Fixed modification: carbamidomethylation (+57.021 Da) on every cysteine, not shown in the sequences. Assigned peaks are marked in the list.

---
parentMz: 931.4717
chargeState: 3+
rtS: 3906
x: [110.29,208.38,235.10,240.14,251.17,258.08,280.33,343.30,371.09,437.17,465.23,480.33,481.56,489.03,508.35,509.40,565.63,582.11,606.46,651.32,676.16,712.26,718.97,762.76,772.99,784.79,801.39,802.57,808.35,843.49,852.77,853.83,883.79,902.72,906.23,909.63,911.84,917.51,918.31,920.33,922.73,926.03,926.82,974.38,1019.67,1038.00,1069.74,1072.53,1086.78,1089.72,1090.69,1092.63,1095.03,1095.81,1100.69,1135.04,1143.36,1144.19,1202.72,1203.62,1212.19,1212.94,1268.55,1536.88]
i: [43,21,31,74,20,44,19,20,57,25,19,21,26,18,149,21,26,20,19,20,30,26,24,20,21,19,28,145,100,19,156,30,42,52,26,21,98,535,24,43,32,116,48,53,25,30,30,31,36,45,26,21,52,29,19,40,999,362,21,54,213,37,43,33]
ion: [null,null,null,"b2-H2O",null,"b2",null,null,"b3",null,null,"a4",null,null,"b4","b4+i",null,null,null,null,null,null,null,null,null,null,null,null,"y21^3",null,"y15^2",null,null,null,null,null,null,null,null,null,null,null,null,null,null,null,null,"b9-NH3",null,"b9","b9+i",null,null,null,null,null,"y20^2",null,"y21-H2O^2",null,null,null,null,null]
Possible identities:
  [+43.0058]-TLIHPNQLEPANTSFAPTEEEVRR (confidence 35%)

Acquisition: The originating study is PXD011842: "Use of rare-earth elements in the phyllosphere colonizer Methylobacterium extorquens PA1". Source species: Methylorubrum extorquens PA1. Digestion protease: trypsin. Instrument used: Orbitrap Fusion. Fragmentation used: HCD. Expect fragment mass errors of up to 0.5 m/z.